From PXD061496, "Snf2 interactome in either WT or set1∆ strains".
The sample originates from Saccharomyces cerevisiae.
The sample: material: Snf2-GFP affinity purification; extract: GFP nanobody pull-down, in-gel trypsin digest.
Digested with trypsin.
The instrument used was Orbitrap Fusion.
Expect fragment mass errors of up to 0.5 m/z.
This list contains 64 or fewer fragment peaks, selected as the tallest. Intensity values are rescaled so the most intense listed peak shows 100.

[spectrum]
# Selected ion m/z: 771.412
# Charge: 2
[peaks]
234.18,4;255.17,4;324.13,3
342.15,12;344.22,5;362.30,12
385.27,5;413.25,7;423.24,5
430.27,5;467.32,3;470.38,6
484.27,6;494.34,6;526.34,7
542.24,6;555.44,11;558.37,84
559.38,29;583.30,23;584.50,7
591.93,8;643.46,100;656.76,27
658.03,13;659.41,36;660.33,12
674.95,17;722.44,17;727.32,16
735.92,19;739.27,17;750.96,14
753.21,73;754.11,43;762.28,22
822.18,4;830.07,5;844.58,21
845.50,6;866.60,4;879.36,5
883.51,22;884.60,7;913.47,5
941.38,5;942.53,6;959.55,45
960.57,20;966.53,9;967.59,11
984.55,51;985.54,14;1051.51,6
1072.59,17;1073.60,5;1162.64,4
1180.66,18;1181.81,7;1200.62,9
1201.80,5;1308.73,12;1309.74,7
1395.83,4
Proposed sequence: NLIEAAEDKKE(cam)PK
Certainty: 0.30
Measured neutral mass: 1540.809 Da
Annotation:
324.13,b3-NH3
413.25,y3-NH3
430.27,y3
470.38,b4
558.37,y4
559.38,y4 isotope
658.03,y11 2+
762.28,parent-H2O 2+
913.47,y7-NH3
966.53,b9-H2O
967.59,b9-NH3
984.55,b9
985.54,b9 isotope
1072.59,y9
1073.60,y9 isotope
1395.83,b12